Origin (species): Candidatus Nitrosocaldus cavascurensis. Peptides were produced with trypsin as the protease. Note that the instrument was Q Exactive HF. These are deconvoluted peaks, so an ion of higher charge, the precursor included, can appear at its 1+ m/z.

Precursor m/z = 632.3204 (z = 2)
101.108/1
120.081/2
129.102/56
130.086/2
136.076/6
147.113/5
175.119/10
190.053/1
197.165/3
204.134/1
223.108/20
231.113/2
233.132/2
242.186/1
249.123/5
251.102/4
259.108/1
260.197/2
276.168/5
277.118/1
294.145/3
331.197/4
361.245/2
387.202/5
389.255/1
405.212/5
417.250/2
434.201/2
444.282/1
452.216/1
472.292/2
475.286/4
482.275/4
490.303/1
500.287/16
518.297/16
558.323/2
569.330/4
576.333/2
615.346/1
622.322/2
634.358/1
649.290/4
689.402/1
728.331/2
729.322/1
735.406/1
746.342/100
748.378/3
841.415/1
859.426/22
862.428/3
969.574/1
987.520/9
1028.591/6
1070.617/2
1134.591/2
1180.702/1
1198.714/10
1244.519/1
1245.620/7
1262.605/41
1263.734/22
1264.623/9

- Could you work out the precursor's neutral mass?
  In daltons, 1262.626, from (m/z − 1.00728) × 2.

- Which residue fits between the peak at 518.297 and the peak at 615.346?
  A difference of 97.049 is observed; it matches proline (P), residue mass 97.053.

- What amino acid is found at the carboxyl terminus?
  R = arginine.

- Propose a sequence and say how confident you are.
  - EFKLPSQGSDR: 0.99

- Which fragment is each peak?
  175.12 = y1; 434.20 = y4; 649.29 = y6; 746.34 = y7; 859.43 = y8; 987.52 = y9; 1134.59 = y10; 277.12 = b2; 405.21 = b3; 518.30 = b4; 615.35 = b5; 728.33 = y7-H2O; 729.32 = y7-NH3; 841.42 = y8-H2O; 259.11 = b2-H2O; 387.20 = b3-H2O; 500.29 = b4-H2O; 249.12 = a2; 490.30 = a4; 242.19 = int. KL; 276.17 = int. FK; 389.26 = int. FKL; 101.11 = imm K; 120.08 = imm F

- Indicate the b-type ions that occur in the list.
  b2, b3, b4 and b5.

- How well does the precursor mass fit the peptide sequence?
  The computed m/z is 632.3200; the error is therefore +0.6 ppm.

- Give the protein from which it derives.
  Uncharacterized protein (NCAV_1290, A0A2K5AS50), residues 119 to 129.

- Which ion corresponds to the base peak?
  Ion y7 is the peak at m/z 746.342: the last 7 residues (PSQGSDR), charge 1+.